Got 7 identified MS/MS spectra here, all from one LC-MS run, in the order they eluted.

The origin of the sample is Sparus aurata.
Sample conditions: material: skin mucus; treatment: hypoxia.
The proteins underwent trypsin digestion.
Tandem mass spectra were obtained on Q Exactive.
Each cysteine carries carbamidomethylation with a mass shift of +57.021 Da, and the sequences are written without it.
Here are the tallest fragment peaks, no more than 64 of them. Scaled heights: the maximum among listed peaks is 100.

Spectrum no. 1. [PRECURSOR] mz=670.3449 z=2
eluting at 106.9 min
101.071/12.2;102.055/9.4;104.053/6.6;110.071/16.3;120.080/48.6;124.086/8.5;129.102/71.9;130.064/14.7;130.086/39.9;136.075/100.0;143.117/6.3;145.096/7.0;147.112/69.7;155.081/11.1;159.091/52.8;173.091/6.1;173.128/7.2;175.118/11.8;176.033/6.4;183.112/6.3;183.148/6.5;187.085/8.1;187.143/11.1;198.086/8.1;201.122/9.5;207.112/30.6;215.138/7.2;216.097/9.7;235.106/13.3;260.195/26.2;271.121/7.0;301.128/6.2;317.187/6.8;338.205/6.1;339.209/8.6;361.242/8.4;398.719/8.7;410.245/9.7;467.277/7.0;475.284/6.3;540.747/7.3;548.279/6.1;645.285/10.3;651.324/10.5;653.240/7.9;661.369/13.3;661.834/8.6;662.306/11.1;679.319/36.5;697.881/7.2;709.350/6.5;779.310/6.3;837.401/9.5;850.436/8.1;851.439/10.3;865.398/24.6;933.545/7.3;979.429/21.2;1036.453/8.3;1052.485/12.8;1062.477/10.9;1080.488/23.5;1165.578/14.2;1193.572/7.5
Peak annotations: 136.08 = imm. Y, 129.10 = y1-H2O, 147.11 = y1, 159.09 = imm. W, 130.09 = y1-NH3, 679.32 = b5, 260.20 = y2, 865.40 = b6, 1080.49 = b8, 1165.58 = a9, 661.37 = y5, 1052.49 = a8, 187.14 = internal-TL-CO, 1062.48 = b8-H2O, 651.32 = a5, 216.10 = internal-NT, 837.40 = a6, 661.83 = p-NH3++, 361.24 = y3, 198.09 = internal-NT-H2O, 1193.57 = b9, 540.75 = b8++, 215.14 = internal-TL, 271.12 = b2-NH3, 104.05 = imm. M, 475.28 = y4, 301.13 = internal-WN, 548.28 = internal-RDYI
Peptide call: MRDYIWNTLK
Estimated confidence: 99%
Not ruled out: -

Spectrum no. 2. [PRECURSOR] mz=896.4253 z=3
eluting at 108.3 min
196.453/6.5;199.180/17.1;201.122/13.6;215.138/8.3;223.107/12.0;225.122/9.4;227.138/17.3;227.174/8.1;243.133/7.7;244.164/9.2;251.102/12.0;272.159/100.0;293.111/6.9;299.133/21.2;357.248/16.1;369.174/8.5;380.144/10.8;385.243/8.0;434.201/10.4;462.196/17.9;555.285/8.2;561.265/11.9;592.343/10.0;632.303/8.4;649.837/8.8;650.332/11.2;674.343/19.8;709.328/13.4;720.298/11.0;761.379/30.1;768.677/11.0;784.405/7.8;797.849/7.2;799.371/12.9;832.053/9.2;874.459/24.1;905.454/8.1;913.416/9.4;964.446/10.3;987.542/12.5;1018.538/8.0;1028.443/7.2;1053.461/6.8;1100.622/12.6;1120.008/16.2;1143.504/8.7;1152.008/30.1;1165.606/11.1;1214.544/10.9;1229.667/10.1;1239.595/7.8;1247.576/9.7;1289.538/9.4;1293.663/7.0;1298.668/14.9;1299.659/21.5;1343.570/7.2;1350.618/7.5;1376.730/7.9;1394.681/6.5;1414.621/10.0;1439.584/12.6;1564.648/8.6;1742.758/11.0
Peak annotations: 272.16 = b3, 1152.01 = y21++, 299.13 = internal-PSN, 462.20 = internal-PSNY, 1120.01 = y21-CH4SO++, 357.25 = a4, 201.12 = y2-NH3, 799.37 = y7, 561.27 = internal-PSNYV, 1742.76 = y16, 1214.54 = y11, 964.45 = y9-CH4SO, 1414.62 = y13, 913.42 = y8, 244.16 = a3, 1143.50 = y21-NH3++, 632.30 = internal-PSNYVA, 555.29 = y5, 385.24 = b4, 1350.62 = y13-CH4SO, 1028.44 = y9
Peptide call: TGLIPSNYVAEQAESVDNPM[+15.9949]HEAAK
Estimated confidence: 90%
Not ruled out: -

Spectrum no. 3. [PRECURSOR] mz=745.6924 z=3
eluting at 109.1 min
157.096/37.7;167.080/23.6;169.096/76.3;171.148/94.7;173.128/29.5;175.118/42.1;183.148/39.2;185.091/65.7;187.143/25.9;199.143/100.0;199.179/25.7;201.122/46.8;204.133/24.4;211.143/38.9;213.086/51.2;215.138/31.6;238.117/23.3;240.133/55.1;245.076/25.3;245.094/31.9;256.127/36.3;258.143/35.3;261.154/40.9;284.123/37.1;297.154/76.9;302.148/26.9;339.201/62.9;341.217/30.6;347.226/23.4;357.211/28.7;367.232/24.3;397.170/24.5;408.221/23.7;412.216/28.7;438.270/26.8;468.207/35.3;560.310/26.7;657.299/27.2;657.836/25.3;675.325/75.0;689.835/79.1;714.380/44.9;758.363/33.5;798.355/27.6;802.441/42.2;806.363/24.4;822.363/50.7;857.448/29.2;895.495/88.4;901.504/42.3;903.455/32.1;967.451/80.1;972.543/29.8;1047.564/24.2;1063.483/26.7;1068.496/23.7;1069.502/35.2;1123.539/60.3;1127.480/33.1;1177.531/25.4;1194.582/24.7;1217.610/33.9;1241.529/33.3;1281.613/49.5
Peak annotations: 199.14 = b2, 171.15 = a2, 675.33 = y6, 822.36 = y7, 258.14 = y2-H2O, 758.36 = y7-CH4SO, 798.36 = y14++, 438.27 = b5-H2O, 367.23 = b4-H2O, 1068.50 = y9
Peptide call: VVVSAPSPDAPM[+15.9949]FVM[+15.9949]GVNEEK
Estimated confidence: 90%
Not ruled out: -
Looks chimeric with: LPSAGVGDM[+15.9949]VMATVK (2+), giving 211.14 = b2, 347.23 = y3, 967.45 = y9, 1123.54 = y11, 1194.58 = y12, 1281.61 = y13

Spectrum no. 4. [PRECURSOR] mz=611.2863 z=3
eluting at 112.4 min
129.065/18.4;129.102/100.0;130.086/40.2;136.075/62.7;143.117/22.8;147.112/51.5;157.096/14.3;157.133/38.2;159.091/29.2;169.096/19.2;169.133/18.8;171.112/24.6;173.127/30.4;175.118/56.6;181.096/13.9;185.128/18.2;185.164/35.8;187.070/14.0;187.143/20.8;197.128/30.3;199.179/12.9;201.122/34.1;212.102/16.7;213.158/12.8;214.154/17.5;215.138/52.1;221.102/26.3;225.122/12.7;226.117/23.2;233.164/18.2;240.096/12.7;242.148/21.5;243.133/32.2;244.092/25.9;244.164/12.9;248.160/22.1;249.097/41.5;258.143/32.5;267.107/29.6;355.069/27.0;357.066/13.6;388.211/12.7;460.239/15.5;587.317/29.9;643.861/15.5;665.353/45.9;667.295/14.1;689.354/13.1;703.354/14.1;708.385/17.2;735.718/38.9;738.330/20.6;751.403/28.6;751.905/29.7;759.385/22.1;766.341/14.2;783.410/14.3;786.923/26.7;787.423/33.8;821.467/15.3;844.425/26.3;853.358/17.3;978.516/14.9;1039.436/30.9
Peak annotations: 129.10 = y1-H2O, 147.11 = y1, 249.10 = b2-H2O, 130.09 = y1-NH3, 267.11 = b2, 844.43 = y7, 248.16 = y2, 703.35 = y12++
Peptide call: EHCSIFDVSHMLQTK
Estimated confidence: 90%
Not ruled out: -

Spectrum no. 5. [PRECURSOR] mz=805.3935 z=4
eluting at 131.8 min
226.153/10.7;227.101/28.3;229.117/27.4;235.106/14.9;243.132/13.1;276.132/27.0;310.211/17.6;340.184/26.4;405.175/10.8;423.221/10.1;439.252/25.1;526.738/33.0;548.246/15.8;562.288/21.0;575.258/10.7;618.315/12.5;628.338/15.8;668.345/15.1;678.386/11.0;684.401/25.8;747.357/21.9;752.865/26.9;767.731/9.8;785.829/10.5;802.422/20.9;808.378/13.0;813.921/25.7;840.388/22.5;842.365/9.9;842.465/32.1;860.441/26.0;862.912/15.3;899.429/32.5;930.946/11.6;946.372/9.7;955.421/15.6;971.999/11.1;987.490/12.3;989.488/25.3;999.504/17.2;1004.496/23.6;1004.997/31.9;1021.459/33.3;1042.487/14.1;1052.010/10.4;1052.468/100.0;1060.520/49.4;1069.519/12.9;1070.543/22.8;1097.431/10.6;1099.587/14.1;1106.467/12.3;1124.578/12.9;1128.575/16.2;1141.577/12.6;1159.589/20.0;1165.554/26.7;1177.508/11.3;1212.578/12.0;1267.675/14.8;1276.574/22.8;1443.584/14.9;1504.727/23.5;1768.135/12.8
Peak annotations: 1052.47 = y9, 526.74 = y9++, 752.87 = y13++, 1165.55 = y10, 340.18 = internal-PEI, 439.25 = internal-PIVE, 1504.73 = y13, 1276.57 = b11, 840.39 = y7, 310.21 = internal-IVP, 955.42 = y8, 668.35 = y5, 235.11 = b2, 808.38 = y14-H2O++, 1212.58 = b11-CH4SO, 1177.51 = b10, 972.00 = y17++
Peptide call: YASICQM[+15.9949]HGIVPIVEPEILPDGDHDLQR
Estimated confidence: 90%
Not ruled out: -

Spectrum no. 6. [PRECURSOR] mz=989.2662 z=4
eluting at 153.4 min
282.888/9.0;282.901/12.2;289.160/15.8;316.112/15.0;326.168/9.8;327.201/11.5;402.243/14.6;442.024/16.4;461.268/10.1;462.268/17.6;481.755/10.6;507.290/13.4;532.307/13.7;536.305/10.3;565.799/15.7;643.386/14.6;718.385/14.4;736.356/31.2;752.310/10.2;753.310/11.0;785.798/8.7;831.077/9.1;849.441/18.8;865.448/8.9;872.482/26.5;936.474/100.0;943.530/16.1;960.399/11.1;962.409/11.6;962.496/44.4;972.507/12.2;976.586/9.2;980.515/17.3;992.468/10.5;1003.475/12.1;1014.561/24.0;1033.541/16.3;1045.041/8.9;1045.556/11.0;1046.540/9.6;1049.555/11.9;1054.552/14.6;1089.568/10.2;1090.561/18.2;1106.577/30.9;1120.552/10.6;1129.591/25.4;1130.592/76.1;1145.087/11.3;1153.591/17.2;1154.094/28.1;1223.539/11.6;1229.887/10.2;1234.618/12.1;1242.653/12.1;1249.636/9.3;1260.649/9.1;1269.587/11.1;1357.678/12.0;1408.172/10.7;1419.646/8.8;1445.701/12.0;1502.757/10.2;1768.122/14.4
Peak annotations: 936.47 = b17-NH3++, 1154.09 = b21++ isotope, 872.48 = y7, 1129.59 = y10, 1014.56 = y9, 980.52 = b18++, 1153.59 = b21++, 943.53 = y8, 289.16 = y2, 1054.55 = b10-NH3, 402.24 = y3, 643.39 = y5, 1145.09 = b21-NH3++, 536.31 = b10++, 1089.57 = b20++, 1260.65 = b35+++, 1045.04 = b19-H2O++
Peptide call: QVAGTMKLELAQYREVAAFAQFGSDLDAATQQLLNR
Estimated confidence: 90%
Not ruled out: -
Looks chimeric with: YVASLLGGAVTEVEEGEEPAPFWASLGGK (3+), giving 461.27 = y5, 532.31 = y6, 718.39 = y7, 865.45 = y8, 1033.54 = y10, 1130.59 = y11, 1445.70 = y14

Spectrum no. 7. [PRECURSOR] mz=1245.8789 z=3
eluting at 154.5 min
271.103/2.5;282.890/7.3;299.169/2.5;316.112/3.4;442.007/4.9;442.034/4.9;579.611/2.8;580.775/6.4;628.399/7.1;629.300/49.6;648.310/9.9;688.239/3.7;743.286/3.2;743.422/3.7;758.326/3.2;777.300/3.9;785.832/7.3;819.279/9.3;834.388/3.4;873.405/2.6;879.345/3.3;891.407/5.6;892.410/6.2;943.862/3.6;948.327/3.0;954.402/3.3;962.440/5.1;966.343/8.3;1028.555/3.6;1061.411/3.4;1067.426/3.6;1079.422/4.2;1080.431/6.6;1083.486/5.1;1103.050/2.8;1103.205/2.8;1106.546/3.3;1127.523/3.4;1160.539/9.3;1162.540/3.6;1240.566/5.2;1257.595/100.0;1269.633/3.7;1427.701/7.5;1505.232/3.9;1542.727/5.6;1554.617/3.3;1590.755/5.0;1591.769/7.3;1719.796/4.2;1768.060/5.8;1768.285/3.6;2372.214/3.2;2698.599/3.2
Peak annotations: 1257.60 = y12, 629.30 = y12++, 648.31 = y6, 819.28 = b8, 1160.54 = y11, 966.34 = b9, 1427.70 = y14, 1591.77 = y15 isotope, 580.78 = y11++, 892.41 = y8 isotope, 891.41 = y8, 1240.57 = y12-NH3, 962.44 = y9, 1590.76 = y15, 1719.80 = y16, 1079.42 = b10, 688.24 = b7, 1768.29 = y32++, 316.11 = internal-DEA, 1061.41 = b10-H2O, 834.39 = y7, 948.33 = b9-H2O, 873.41 = y8-H2O
Peptide call: AEGDDEAMFIDETFCTALEYGLPPTAGWGMGIDR
Estimated confidence: 90%
Not ruled out: -